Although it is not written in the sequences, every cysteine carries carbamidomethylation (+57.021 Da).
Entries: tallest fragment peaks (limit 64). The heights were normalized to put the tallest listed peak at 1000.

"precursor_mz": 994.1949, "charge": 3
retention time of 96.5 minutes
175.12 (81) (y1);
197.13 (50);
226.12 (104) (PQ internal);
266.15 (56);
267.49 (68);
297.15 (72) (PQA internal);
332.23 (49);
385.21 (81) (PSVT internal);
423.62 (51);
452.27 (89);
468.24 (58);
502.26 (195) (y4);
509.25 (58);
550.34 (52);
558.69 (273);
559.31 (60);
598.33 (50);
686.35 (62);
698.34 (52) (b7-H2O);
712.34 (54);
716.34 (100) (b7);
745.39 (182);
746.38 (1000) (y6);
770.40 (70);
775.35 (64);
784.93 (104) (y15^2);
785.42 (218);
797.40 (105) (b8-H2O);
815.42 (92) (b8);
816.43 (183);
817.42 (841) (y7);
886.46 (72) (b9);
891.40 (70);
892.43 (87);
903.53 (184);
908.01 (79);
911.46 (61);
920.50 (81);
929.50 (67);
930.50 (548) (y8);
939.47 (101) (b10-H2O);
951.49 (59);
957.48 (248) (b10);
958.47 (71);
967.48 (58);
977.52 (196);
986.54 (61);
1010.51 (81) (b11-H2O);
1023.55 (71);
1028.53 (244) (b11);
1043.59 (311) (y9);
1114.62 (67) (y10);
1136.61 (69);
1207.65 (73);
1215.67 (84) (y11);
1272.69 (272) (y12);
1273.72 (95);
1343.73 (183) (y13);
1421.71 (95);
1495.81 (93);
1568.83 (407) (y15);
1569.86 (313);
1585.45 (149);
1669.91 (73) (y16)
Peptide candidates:
1. TVESGLEVAAAPSVTPQAGTALLAPFPTQ(+0.98)R, probability 99%
Precursor mass error: +2.5 ppm; Explained intensity: 59%; Organism: Homo sapiens

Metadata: The material is from Homo sapiens. Recorded for this sample: strain: NB4; material: cells; medium: RPMI-1640; method: label-free nanoLC-MS/MS, Q Exactive, Top10 HCD. Protease: trypsin. Ions fragmented via HCD.